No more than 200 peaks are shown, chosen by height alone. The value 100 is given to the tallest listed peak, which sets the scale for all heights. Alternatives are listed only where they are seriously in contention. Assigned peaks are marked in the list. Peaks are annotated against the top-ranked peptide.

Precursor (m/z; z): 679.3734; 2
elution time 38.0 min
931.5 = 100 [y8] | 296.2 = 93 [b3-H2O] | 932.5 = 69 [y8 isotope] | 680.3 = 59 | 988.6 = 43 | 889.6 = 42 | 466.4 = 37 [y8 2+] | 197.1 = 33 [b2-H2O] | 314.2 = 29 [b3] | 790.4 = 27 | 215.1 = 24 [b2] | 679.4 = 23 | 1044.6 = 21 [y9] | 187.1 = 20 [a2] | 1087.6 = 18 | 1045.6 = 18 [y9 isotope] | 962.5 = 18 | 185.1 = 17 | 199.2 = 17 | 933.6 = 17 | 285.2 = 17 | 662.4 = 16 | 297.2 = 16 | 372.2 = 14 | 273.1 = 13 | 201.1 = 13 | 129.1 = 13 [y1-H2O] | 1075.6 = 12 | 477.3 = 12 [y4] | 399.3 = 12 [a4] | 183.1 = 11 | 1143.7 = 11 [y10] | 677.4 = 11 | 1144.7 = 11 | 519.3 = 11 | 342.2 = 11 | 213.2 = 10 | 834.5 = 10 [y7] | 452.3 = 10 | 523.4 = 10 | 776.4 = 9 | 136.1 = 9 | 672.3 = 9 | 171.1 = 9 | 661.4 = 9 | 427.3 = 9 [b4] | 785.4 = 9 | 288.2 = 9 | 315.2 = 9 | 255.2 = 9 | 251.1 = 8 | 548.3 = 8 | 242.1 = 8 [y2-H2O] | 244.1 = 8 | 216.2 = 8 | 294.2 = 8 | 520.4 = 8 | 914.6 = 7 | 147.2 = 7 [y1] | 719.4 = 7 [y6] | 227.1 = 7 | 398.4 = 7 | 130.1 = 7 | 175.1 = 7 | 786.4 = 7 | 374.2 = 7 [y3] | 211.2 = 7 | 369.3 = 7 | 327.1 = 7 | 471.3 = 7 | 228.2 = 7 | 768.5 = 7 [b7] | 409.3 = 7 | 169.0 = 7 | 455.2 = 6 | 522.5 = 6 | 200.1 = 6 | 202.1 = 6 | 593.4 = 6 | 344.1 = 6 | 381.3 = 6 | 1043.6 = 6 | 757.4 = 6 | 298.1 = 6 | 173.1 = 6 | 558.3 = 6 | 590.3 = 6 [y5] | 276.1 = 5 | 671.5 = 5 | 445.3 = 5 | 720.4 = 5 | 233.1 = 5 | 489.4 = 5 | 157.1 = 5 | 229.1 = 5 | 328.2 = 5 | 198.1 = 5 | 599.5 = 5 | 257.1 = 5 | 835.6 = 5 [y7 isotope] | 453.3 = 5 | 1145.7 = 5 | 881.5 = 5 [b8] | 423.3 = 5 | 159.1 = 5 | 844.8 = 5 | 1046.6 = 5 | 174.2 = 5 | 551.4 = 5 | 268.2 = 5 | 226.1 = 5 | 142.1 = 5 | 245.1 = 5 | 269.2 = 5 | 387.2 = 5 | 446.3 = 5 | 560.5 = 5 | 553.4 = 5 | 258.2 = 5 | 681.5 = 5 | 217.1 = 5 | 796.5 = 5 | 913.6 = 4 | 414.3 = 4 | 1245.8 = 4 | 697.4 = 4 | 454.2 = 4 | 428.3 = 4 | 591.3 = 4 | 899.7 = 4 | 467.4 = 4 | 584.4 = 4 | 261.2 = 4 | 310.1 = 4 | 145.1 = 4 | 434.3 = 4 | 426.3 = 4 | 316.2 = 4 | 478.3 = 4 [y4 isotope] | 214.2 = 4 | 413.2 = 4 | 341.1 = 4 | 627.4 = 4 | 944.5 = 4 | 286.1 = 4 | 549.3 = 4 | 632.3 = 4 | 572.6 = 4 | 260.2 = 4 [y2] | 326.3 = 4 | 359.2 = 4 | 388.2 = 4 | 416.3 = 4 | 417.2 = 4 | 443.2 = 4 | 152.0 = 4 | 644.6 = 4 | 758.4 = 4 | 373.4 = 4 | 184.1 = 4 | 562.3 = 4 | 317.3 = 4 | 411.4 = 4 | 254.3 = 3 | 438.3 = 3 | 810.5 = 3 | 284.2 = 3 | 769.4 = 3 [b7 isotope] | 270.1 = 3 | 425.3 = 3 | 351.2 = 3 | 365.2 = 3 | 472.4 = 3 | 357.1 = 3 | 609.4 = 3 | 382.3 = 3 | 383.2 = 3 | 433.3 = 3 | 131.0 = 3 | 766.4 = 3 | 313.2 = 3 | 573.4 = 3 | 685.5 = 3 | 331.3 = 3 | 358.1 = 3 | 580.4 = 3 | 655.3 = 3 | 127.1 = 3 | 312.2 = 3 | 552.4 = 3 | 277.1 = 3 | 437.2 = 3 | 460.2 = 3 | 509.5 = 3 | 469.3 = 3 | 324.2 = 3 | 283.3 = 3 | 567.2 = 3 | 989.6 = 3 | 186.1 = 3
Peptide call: LTVLPDELCNLK (99%)
Modifications: none
Chemical formula: C60H104N14O19S
Theoretical neutral mass: 1356.7323 Da
Bonds covered: 10 of 11
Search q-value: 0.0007
Stretches of unproven order: L1-T2

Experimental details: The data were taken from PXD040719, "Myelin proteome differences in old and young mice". Origin (species): Mus musculus. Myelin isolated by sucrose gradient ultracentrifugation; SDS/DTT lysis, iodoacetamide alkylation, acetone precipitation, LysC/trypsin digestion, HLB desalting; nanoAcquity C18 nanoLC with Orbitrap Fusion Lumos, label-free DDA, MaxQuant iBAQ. Recorded for this sample: strain: C57BL/6J; material: sciatic nerve myelin fraction (pooled nerves); extract: myelin isolated by sucrose gradient ultracentrifugation. Protease for the digest: trypsin. The peptide ions were fragmented by HCD; the mass spectrometer was Orbitrap Fusion Lumos. Fragment masses are of low resolution, good to about 0.5 m/z.